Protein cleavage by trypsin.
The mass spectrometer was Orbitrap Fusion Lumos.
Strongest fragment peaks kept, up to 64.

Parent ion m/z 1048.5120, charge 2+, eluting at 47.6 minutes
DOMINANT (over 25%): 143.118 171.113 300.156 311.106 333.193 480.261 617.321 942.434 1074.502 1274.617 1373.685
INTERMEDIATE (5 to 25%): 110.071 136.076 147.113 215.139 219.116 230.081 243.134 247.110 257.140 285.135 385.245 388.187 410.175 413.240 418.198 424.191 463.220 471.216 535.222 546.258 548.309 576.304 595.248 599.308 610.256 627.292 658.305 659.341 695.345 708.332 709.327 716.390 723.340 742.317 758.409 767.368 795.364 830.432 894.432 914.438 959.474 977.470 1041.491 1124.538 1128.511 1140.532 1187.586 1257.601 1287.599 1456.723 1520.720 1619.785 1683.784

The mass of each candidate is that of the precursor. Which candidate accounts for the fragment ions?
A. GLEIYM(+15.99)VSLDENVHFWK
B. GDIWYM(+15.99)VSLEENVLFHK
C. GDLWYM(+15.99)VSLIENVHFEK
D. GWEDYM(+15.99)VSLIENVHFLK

A = GLEIYM(+15.99)VSLDENVHFWK.

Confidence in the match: 0.99
Peaks accounted for: 147.113 is y1; 333.193 is y2; 480.261 is y3; 617.321 is y4; 716.390 is y5; 830.432 is y6; 959.474 is y7; 1074.502 is y8; 1187.586 is y9; 1274.617 is y10; 1373.685 is y11; 1520.720 is y12; 1683.784 is y13; 171.113 is b2; 300.156 is b3; 413.240 is b4; 576.304 is b5; 723.340 is b6; 599.308 is y4-H2O; 1257.601 is y10-NH3; 1456.723 is y12-CH4SO; 1619.785 is y13-CH4SO; 659.341 is b6-CH4SO; 758.409 is b7-CH4SO; 143.118 is a2; 385.245 is a4; 548.309 is a5; 695.345 is a6; 215.139 is internal LE-CO; 219.116 is internal M(+15.99)V-CO; 243.134 is internal LE; 247.110 is internal M(+15.99)V; 257.140 is internal HF-CO; 285.135 is internal HF; 311.106 is internal YM(+15.99); 410.175 is internal YM(+15.99)V; 424.191 is internal IYM(+15.99); 471.216 is internal HFW; 110.071 is imm(H); 136.076 is imm(Y)